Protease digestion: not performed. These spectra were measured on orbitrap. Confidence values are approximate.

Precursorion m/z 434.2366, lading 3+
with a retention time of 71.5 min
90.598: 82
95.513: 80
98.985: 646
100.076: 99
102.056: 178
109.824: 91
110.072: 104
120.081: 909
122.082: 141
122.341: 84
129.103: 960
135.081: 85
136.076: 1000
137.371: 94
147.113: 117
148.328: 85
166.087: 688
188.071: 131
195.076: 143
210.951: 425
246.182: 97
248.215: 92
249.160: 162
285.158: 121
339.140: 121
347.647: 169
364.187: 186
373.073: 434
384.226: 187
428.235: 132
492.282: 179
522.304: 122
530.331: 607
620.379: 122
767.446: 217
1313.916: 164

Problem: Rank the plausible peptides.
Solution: QEYIFKKPTF
Certainty: 0.99
Alternatives: n/a

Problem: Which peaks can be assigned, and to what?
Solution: [(166.087, "y1 +F"), (364.187, "y3 +PT"), (492.282, "y4 +K"), (620.379, "y5 +K"), (767.446, "y6 +F"), (384.226, "y6(2+)"), (522.304, "y8(2+) +YI"), (428.235, "p-H2O(3+)"), (102.056, "E immonium"), (120.081, "F immonium"), (136.076, "Y immonium")]

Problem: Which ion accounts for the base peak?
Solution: Peak at m/z 136.076, assigned Y immonium: the immonium ion of tyrosine.